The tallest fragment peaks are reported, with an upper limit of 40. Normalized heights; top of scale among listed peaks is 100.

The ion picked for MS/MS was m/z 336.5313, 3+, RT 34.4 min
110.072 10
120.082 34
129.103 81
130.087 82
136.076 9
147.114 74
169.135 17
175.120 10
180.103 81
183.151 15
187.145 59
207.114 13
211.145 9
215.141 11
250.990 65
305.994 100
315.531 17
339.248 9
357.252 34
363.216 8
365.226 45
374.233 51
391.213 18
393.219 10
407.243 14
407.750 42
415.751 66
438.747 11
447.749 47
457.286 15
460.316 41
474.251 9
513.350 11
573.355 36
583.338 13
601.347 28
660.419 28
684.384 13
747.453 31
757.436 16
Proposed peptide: LM(ox)SFRPIK [0.99]
Modified residues: oxidation on M2
Calculated monoisotopic mass: 1006.5634 Da
Precursor mass error: +8.6 ppm
Bonds covered: 6 of 7
Measured neutral mass: 1006.572 Da
Ions assigned:
110.072 10 ?
120.082 34 imm(F)
129.103 81 y1-H2O
130.087 82 y1-NH3
136.076 9 ?
147.114 74 y1
169.135 17 ?
175.120 10 ?
180.103 81 ?
183.151 15 ?
187.145 59 ?
207.114 13 ?
211.145 9 ?
215.141 11 ?
250.990 65 ?
305.994 100 ?
315.531 17 ?
339.248 9 ?
357.252 34 y3
363.216 8 ?
365.226 45 y6-H2O++
374.233 51 y6++
391.213 18 int SFR
393.219 10 ?
407.243 14 ?
407.750 42 ?
415.751 66 y7-CH4SO++
438.747 11 y7-H2O++
447.749 47 y7++
457.286 15 ?
460.316 41 ?
474.251 9 ?
513.350 11 y4
573.355 36 ?
583.338 13 ?
601.347 28 ?
660.419 28 y5
684.384 13 b6-CH4SO
747.453 31 y6
757.436 16 ?

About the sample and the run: The biological source of the sample is Homo sapiens. enzyme=trypsin. The fragments were produced by HCD.